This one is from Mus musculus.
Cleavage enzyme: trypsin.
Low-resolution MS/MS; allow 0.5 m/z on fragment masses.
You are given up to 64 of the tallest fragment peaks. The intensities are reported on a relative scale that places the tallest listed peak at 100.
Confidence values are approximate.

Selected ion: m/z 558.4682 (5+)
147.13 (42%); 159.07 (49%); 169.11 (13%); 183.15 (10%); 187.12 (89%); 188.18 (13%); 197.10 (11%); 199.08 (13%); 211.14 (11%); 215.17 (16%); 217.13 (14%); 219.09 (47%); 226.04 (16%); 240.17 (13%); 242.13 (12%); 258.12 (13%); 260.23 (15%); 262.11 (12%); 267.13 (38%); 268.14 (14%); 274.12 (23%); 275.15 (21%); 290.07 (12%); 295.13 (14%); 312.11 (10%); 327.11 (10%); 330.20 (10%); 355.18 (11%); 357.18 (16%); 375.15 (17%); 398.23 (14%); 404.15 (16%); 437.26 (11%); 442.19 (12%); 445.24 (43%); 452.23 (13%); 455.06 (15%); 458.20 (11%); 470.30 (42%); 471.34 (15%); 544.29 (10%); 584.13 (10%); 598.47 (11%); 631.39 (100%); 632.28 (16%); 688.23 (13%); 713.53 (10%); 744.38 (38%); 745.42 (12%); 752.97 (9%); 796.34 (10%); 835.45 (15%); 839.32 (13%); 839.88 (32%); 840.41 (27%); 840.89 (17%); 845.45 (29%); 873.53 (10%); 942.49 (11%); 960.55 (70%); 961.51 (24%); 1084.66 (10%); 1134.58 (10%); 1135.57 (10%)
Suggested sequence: YMC(cam)ENQATISSKLQTC(cam)C(cam)DKPLLK
Match confidence: secure
Other contenders: none
PTMs: carbamidomethylation on C3, carbamidomethylation on C16 and carbamidomethylation on C17
Precursor mass error: -0.6 ppm
Bonds covered: 15 of 22
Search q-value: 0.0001
Source protein: Albumin (Alb, P07724)
Location: 287-309
Precursor neutral mass: 2787.305 Da
Residues the ladder does not order: Y1-M2, N5-A7, T8-I9, S11-K12, L13-Q14, T15-C16
Labelled peaks:
147.13 (42%) <y1>; 159.07 (49%) <?>; 169.11 (13%) <?>; 183.15 (10%) <?>; 187.12 (89%) <y3++>; 188.18 (13%) <?>; 197.10 (11%) <?>; 199.08 (13%) <?>; 211.14 (11%) <?>; 215.17 (16%) <?>; 217.13 (14%) <?>; 219.09 (47%) <?>; 226.04 (16%) <?>; 240.17 (13%) <?>; 242.13 (12%) <y2-H2O>; 258.12 (13%) <?>; 260.23 (15%) <y2>; 262.11 (12%) <?>; 267.13 (38%) <a2>; 268.14 (14%) <?>; 274.12 (23%) <?>; 275.15 (21%) <?>; 290.07 (12%) <?>; 295.13 (14%) <b2>; 312.11 (10%) <?>; 327.11 (10%) <?>; 330.20 (10%) <?>; 355.18 (11%) <y3-H2O>; 357.18 (16%) <y6++>; 375.15 (17%) <?>; 398.23 (14%) <?>; 404.15 (16%) <?>; 437.26 (11%) <y7++ or b3-H2O>; 442.19 (12%) <?>; 445.24 (43%) <?>; 452.23 (13%) <y4-H2O>; 455.06 (15%) <b3>; 458.20 (11%) <?>; 470.30 (42%) <y4>; 471.34 (15%) <y4 isotope>; 544.29 (10%) <?>; 584.13 (10%) <b4>; 598.47 (11%) <y5>; 631.39 (100%) <y16+++>; 632.28 (16%) <?>; 688.23 (13%) <y11++>; 713.53 (10%) <y6>; 744.38 (38%) <?>; 745.42 (12%) <?>; 752.97 (9%) <?>; 796.34 (10%) <y13++>; 835.45 (15%) <?>; 839.32 (13%) <?>; 839.88 (32%) <y14++>; 840.41 (27%) <?>; 840.89 (17%) <?>; 845.45 (29%) <?>; 873.53 (10%) <y7>; 942.49 (11%) <?>; 960.55 (70%) <?>; 961.51 (24%) <?>; 1084.66 (10%) <?>; 1134.58 (10%) <y9>; 1135.57 (10%) <?>